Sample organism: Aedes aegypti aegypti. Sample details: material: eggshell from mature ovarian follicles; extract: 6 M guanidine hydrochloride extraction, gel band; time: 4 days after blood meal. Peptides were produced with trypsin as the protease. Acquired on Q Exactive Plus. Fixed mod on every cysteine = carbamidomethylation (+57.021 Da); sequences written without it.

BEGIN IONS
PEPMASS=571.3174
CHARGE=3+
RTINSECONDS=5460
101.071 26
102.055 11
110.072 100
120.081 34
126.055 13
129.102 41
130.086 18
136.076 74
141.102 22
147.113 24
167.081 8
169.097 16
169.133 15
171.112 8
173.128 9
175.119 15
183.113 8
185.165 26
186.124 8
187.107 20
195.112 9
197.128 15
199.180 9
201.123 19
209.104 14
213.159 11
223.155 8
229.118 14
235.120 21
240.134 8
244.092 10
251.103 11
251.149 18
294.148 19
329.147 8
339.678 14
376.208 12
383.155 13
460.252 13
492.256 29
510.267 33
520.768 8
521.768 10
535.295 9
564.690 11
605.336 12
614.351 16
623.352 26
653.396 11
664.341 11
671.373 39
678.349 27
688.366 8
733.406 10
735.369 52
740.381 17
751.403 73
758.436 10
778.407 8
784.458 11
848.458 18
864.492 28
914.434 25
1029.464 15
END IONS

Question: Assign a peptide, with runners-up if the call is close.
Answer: {"HLTGTIQLIGPTSVM(+15.99)K": "99%"}

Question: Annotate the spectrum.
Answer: {"H immonium": 110.072, "b7": 751.403, "y7": 735.369, "y1-18": 129.102, "y7-64": 671.373, "b5": 510.267, "b5-18": 492.256, "b8": 864.492, "y6": 678.349, "b6": 623.352, "Q immonium": 101.071, "y1": 147.113, "internal-SV": 187.107, "y2": 294.148, "y1-17": 130.086, "b2": 251.149, "y8": 848.458, "y6-64": 614.351, "internal-SV-18": 169.097, "y6^2": 339.678, "b6-18": 605.336, "b7^2": 376.208, "y8-64": 784.458, "internal-IG": 171.112, "a2": 223.155}

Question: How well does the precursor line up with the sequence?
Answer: A theoretical m/z of 571.3186 puts the error at -2.0 ppm.

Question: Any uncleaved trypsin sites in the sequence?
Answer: Count: 0.

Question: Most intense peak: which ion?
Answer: m/z 110.072 represents H immonium, namely the immonium ion of histidine.

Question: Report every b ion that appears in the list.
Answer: b2, b5, b6, b7 and b8.